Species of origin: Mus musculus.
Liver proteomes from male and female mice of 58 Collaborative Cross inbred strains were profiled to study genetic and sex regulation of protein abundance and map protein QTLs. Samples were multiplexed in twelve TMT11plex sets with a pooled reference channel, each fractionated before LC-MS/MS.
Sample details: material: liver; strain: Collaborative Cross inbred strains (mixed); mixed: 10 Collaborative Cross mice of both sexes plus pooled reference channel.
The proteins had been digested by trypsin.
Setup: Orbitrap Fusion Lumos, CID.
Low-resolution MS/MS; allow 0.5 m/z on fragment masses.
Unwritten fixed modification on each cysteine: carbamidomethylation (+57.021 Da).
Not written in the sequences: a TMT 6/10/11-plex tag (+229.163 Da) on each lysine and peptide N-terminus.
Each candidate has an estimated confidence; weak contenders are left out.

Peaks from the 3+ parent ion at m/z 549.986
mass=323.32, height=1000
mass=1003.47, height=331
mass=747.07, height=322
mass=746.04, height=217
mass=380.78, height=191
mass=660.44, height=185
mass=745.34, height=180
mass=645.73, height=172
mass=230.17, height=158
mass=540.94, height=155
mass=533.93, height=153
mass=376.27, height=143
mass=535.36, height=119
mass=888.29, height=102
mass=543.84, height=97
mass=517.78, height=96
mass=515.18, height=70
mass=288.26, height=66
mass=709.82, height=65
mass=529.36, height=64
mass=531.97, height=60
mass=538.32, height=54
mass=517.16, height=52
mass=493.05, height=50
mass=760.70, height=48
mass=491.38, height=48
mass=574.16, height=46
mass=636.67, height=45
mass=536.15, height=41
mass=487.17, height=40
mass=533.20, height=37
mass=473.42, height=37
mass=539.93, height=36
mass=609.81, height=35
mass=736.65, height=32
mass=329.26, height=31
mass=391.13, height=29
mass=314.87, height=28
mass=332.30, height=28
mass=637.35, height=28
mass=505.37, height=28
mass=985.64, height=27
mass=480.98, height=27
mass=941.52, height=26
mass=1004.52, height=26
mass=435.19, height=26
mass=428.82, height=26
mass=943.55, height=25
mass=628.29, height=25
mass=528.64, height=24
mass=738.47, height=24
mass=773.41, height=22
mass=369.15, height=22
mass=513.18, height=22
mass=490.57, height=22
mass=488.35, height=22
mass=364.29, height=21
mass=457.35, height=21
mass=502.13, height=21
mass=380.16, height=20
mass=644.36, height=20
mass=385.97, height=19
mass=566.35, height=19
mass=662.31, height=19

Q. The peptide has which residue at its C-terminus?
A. K (lysine).

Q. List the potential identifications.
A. VTSGAQDDLRK, very strong

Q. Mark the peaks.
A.
  323.32 b(5)++
  1003.47 y(6) or b(8)
  380.78 y(4)++
  660.44 y(10)++
  376.27 y(1)
  888.29 b(7)
  517.16 b(3)
  609.81 y(9)++
  329.26 b(1)
  773.41 b(6)

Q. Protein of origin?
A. Mitochondrial inner membrane m-AAA protease component paraplegin (Spg7, Q3ULF4), residues 643 to 653.

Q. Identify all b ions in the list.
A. b1, b3, b5, b6 and b7.

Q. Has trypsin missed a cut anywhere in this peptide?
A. The sequence shows 1: after R10.

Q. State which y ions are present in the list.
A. y1, y4, y9 and y10.